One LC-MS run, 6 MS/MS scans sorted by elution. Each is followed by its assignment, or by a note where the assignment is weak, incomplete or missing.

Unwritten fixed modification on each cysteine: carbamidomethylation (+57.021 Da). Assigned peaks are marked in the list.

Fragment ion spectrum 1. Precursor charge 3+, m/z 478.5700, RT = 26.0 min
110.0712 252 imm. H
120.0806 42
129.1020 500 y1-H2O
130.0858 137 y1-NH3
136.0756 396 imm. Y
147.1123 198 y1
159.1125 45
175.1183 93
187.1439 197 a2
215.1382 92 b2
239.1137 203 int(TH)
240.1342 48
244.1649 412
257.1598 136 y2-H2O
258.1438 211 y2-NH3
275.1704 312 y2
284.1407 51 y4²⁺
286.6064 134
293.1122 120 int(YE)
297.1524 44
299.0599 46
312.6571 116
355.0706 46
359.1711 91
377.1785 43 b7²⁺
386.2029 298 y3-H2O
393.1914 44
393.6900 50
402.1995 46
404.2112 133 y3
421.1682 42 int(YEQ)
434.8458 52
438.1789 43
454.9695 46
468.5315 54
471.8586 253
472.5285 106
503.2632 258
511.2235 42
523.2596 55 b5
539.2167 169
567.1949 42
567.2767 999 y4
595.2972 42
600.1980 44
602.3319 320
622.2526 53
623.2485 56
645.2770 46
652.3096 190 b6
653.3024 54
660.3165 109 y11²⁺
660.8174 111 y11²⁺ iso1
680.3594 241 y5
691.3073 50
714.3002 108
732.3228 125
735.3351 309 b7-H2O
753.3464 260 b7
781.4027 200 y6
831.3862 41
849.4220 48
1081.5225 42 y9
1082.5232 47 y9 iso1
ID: ITHNGETLYEQK selected as M+1, probability 0.90
Organism: Homo sapiens

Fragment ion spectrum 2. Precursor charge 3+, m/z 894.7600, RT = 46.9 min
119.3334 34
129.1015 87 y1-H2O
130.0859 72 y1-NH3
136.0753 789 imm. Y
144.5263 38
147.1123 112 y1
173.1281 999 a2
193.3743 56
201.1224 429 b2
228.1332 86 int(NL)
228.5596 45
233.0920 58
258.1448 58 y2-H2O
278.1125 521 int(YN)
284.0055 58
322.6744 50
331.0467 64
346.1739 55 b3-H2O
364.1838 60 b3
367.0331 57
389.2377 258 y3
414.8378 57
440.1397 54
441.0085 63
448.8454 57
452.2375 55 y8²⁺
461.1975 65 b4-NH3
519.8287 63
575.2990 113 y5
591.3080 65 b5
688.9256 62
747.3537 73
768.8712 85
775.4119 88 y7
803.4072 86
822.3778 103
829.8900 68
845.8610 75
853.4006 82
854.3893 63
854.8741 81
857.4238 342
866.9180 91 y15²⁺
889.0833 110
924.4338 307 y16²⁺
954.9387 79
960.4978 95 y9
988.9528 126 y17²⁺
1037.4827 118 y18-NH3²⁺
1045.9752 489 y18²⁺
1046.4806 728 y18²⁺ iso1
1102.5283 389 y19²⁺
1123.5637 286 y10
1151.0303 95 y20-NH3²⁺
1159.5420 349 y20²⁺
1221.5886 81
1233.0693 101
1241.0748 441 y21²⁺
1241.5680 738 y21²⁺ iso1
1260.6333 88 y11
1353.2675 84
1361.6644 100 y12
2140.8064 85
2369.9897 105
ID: SIYNLNEDEELTHYGQSLADIEK selected as M+1, probability 0.90
Organism: Homo sapiens

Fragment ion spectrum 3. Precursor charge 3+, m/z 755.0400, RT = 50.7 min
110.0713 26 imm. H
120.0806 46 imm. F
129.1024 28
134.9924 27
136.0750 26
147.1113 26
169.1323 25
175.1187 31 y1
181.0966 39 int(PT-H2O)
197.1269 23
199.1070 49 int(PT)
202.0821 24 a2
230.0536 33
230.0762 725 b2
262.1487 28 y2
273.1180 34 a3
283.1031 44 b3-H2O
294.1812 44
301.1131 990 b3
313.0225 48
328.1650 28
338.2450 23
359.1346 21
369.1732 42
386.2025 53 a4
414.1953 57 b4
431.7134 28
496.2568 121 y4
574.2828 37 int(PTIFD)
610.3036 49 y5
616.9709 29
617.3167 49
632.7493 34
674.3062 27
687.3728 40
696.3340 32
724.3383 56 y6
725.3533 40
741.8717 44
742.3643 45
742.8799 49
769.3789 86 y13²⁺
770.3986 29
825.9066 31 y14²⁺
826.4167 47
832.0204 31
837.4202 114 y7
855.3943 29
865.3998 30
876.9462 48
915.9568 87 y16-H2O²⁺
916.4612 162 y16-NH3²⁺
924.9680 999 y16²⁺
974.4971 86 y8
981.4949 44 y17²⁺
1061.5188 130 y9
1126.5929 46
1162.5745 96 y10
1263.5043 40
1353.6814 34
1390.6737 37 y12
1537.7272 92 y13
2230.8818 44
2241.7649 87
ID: DNAIPTIFDLTSHLNNPHSR selected as M+1, probability 0.90
Organism: Homo sapiens

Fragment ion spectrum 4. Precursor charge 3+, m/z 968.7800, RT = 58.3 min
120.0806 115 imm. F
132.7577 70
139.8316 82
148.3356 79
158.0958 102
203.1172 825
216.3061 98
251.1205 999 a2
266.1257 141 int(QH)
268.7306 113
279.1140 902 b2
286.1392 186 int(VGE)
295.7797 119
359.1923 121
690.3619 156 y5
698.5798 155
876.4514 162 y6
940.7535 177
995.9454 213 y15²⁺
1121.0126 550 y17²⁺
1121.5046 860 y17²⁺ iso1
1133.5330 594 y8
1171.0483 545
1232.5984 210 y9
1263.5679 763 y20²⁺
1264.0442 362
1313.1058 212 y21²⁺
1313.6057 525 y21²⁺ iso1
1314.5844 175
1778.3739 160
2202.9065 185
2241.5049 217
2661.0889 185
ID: FMVGEVSYGSWYQHVQEWWELSR selected as M+1, probability 0.90
Organism: Homo sapiens

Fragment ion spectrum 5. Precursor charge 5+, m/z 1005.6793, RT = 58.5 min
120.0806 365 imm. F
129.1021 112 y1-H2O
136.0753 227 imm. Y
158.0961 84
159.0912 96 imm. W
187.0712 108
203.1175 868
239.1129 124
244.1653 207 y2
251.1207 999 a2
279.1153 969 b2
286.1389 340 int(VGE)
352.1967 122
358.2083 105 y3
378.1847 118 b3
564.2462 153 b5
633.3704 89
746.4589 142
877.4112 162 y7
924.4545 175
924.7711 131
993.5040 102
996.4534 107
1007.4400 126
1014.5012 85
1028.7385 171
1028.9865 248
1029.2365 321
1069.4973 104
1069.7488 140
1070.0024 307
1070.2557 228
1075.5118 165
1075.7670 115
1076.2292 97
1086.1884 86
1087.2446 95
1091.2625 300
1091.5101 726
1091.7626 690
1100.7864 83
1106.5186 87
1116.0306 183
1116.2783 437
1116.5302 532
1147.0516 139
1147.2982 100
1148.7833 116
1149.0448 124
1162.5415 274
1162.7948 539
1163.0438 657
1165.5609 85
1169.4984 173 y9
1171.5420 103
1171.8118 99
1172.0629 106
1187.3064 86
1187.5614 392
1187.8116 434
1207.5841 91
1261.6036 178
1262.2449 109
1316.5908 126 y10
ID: FMVGEVSYGSWYQHVQEWWELSRTHPVLYLFYEDM[Oxidation]KENPK, probability 0.60

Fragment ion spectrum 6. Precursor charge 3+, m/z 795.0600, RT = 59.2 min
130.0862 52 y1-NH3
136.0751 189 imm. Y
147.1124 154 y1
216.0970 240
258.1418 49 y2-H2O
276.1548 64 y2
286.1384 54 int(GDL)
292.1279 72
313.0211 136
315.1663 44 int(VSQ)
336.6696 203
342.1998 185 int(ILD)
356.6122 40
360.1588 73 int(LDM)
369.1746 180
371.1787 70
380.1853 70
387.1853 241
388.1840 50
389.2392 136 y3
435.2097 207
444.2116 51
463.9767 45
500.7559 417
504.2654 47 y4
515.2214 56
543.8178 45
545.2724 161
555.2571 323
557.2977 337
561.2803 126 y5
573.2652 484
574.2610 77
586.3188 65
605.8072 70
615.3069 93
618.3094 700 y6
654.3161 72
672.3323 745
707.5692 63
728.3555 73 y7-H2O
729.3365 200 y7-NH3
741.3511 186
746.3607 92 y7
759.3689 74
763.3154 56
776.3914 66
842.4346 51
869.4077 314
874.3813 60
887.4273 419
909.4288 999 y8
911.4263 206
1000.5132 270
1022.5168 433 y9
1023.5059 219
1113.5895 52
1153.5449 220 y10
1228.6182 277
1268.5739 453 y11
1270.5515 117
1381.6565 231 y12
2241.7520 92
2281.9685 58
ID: [Acetyl]-SGTTWVSQILDMIYQGGDLEK, probability 0.90

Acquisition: The analysed material came from Homo sapiens. Enzyme: trypsin. Fragmentation technique: HCD.